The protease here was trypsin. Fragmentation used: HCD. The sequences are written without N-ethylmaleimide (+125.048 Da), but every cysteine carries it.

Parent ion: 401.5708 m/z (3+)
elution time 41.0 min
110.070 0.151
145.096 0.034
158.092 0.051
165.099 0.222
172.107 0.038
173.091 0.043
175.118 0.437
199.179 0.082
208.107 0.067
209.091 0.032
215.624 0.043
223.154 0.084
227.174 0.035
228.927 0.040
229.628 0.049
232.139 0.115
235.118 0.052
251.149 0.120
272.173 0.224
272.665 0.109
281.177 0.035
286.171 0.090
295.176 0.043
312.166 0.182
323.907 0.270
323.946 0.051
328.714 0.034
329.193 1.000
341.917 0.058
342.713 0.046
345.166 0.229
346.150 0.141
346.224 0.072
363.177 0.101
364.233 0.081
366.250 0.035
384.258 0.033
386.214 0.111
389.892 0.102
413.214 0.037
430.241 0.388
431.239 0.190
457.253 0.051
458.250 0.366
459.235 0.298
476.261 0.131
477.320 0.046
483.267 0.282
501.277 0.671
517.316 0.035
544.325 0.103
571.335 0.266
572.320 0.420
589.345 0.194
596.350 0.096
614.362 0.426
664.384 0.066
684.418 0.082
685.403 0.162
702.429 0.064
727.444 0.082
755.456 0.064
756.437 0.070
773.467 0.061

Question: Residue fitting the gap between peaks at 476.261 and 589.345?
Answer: The difference is 113.084, which corresponds to leucine or isoleucine (L/I), residue mass 113.084.

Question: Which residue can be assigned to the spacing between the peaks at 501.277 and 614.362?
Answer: A residue mass of 113.084, that of leucine or isoleucine (L/I), matches the observed gap of 113.085.

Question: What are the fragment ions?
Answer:
- imm. H, 110.07
- internal AT-CO, 145.10
- y1-NH3, 158.09
- y3^2+, 165.10
- internal AT, 173.09
- y1, 175.12
- internal II-CO, 199.18
- b2-H2O, 208.11
- b2-NH3, 209.09
- y4^2+, 215.62
- internal HI-CO, 223.15
- internal II, 227.17
- b4-H2O^2+, 229.63
- y2, 232.14
- internal PH, 235.12
- internal HI, 251.15
- b5-H2O^2+, 286.17
- b5^2+, 295.18
- y3-NH3, 312.17
- y3, 329.19
- b6-H2O^2+, 342.71
- b3-H2O, 345.17
- b3-NH3, 346.15
- b3, 363.18
- internal HII, 364.23
- y4-NH3, 413.21
- y4, 430.24
- b4-H2O, 458.25
- b4-NH3, 459.24
- b4, 476.26
- internal HIII, 477.32
- y5-H2O, 483.27
- y5, 501.28
- b5-H2O, 571.34
- b5-NH3, 572.32
- b5, 589.35
- y6-H2O, 596.35
- y6, 614.36
- b6-H2O, 684.42
- b6-NH3, 685.40
- b6, 702.43
- y7, 727.44
- b7-H2O, 755.46
- b7-NH3, 756.44
- b7, 773.47

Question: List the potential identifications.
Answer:
1. QPHIIIATPGR, confident